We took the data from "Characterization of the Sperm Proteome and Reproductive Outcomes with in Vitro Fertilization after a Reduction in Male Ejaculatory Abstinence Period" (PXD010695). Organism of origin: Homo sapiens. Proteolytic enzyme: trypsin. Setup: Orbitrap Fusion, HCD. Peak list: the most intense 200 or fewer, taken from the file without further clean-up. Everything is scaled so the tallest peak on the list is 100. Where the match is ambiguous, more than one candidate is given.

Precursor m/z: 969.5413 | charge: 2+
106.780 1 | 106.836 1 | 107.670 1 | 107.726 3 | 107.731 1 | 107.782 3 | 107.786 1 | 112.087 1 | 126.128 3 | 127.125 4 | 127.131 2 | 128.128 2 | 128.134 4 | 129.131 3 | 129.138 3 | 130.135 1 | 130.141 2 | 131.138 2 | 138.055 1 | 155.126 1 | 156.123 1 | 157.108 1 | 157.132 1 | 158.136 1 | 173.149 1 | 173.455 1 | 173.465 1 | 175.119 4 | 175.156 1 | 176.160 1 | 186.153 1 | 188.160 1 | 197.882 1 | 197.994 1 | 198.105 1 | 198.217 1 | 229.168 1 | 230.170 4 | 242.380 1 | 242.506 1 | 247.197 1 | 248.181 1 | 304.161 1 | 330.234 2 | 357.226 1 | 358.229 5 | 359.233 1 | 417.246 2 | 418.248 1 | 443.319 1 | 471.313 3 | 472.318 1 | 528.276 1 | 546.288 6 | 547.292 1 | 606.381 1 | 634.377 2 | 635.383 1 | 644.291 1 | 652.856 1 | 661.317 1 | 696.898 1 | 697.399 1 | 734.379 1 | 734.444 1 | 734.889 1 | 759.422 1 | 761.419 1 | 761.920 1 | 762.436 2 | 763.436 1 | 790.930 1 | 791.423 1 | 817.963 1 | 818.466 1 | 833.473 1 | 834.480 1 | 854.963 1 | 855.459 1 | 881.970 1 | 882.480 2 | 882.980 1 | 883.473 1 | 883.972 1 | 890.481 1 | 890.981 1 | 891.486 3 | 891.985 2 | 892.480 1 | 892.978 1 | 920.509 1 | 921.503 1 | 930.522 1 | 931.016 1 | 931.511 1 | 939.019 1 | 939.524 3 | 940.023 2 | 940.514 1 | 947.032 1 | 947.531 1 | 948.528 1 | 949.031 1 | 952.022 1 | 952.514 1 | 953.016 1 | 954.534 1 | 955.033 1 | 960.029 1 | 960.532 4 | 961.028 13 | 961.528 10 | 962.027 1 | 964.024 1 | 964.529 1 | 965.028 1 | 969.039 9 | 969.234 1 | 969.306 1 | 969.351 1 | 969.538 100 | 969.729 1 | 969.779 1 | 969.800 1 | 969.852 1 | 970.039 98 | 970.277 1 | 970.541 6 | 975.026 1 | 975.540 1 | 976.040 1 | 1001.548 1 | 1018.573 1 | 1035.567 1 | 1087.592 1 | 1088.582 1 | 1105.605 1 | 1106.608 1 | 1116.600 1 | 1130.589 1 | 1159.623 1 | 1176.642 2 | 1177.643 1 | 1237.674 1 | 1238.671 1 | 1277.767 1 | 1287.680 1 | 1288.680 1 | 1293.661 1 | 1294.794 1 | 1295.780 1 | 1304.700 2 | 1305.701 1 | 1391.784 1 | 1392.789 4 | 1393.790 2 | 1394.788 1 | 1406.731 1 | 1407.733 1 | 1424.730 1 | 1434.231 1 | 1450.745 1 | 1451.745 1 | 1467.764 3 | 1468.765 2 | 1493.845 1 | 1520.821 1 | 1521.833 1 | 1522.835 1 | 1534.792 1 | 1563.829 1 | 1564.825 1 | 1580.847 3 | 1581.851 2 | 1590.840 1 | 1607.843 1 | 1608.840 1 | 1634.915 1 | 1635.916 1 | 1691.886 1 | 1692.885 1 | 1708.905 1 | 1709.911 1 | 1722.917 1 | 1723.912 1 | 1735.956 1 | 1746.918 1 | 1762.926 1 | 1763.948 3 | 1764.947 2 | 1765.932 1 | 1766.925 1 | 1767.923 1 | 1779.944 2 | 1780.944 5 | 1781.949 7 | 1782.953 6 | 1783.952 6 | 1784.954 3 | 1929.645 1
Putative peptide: (+229.16)-QLYQASK(+229.16)DELER (confident, 99%)
Elemental formula: C79[13C]8H142N20[15N]2O27; Monoisotopic mass: 1937.0624 Da; Mass error: +2.9 ppm; Bond coverage: 11 of 11; Source protein: Coiled-coil domain-containing protein 136 (CCDC136, Q96JN2); Taxon: Homo sapiens; Measured neutral mass: 1937.068 Da; Order not shown by the fragments: none
Matched peaks: 969.538 prec^2+, 961.028 prec-NH3^2+, 961.528 prec-NH3^2+ M+1, 546.288 y(4), 358.229 b(1), 1392.789 b(8), 175.119 y(1), 960.532 prec-H2O^2+, 230.170 intact tag, 127.125 reporter ion, 128.134 reporter ion, 1467.764 y(10), 129.138 reporter ion, 1580.847 y(11), 126.128 reporter ion, 471.313 b(2), 1763.948 b(11), 129.131 reporter ion, 127.131 reporter ion, 1176.642 y(8), 762.436 b(4), 1764.947 b(11) M+1, 1581.851 y(11) M+1, 131.138 reporter ion, 634.377 b(3), 1393.790 b(8) M+1, 1468.765 y(10) M+1, 128.128 reporter ion, 1304.700 y(9), 882.480 b(11)^2+, 130.141 reporter ion, 330.234 a(1), 417.246 y(3), 1105.605 y(7), 833.473 b(5), 130.135 reporter ion, 696.898 b(8)^2+, 882.980 b(11)^2+ M+1, 547.292 y(4) M+1, 1305.701 y(9) M+1, 1177.643 y(8) M+1, 1521.833 b(9), 1287.680 y(9)-NH3, 790.930 y(11)^2+, 661.317 y(5), 962.027 prec-NH3^2+ M+2, 761.419 b(9)^2+, 697.399 b(8)^2+ M+1, 443.319 a(2), 763.436 b(4) M+1, 1018.573 y(6), 606.381 a(3), 1106.608 y(7) M+1, 528.276 y(4)-H2O, 817.963 b(10)^2+, 472.318 b(2) M+1, 635.383 b(3) M+1, 1522.835 b(9) M+1, 1277.767 b(7), 734.379 y(10)^2+, 920.509 b(6), 761.920 b(9)^2+ M+1, 1564.825 y(11)-NH3 M+1, 1563.829 y(11)-NH3, 304.161 y(2), 359.233 b(1) M+1, 1735.956 a(11), 1746.918 b(11)-NH3, 1634.915 b(10), 1288.680 y(9)-NH3 M+1, 1450.745 y(10)-NH3, 1493.845 a(9), 1159.623 y(8)-NH3, 652.856 y(9)^2+, 818.466 b(10)^2+ M+1, 418.248 y(3) M+1, 1088.582 y(7)-NH3, 644.291 y(5)-NH3, 734.444 a(4), 834.480 b(5) M+1, 1635.916 b(10) M+1, 112.087 immonium R-NH3, 1001.548 y(6)-NH3, 1451.745 y(10)-NH3 M+1, 1087.592 y(7)-H2O, 157.108 y(1)-H2O, 1394.788 b(8) M+2